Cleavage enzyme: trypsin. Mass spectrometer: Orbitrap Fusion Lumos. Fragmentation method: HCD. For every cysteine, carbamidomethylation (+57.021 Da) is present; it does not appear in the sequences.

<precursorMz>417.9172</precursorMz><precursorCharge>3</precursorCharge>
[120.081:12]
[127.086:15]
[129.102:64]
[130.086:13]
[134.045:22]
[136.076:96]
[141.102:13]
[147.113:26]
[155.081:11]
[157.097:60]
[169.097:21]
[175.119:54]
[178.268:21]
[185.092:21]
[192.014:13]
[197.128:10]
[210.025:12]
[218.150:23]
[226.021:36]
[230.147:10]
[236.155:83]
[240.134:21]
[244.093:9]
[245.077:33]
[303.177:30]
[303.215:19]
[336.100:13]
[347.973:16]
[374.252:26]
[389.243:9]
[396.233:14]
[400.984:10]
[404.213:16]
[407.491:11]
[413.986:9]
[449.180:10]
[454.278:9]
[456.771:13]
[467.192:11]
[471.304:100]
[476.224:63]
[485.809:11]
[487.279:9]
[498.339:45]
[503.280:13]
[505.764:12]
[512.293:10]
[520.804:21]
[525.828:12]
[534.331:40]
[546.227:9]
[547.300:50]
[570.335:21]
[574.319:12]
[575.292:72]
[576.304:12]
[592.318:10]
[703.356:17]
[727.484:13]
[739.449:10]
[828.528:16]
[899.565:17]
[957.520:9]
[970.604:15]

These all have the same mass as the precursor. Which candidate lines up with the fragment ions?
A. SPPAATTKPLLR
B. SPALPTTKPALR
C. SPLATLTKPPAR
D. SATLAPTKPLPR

A, which is SPPAATTKPLLR.

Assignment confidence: 99%
Labelled peaks:
a2: 157.097
y1: 175.119
b2: 185.092
y9(2+): 485.809
y4: 498.339
y10(2+): 534.331
y6: 727.484
y7: 828.528
y8: 899.565
y9: 970.604